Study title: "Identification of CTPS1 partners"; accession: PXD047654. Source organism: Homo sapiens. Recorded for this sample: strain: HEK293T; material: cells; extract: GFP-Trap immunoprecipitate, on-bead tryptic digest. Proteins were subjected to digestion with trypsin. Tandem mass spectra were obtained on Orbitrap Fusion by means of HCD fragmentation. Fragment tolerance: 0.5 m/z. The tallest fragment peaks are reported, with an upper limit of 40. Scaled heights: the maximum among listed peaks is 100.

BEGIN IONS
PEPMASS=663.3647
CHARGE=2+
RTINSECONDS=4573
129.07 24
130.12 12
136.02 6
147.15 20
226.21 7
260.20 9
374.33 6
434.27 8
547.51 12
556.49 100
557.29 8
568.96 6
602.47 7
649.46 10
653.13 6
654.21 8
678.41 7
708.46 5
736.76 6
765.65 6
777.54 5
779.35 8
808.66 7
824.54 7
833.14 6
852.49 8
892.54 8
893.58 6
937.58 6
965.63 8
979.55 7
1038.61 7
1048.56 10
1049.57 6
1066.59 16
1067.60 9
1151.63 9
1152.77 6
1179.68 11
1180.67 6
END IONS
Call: VDFRNFLSSLK (confidence 0.99)
Precursor mass error: +0.7 ppm; Backbone bonds with an ion: 6 of 10; Observed mass: 1324.715 Da; Order not shown by the fragments: V1-D2, F3-F6
Assigned peaks: 556.49 y9++ | 129.07 y1-H2O+ | 147.15 y1+ | 1066.59 b9+ | 547.51 y5+ or y9-H2O++ | 1179.68 b10+ | 1048.56 b9-H2O+ | 1067.60 b9+ M+1 | 1151.63 a10+ | 260.20 y2+ | 434.27 y4+ | 892.54 b7+ | 779.35 b6+ | 979.55 b8+ | 1038.61 a9+ | 1180.67 b10+ M+1 | 893.58 b7+ M+1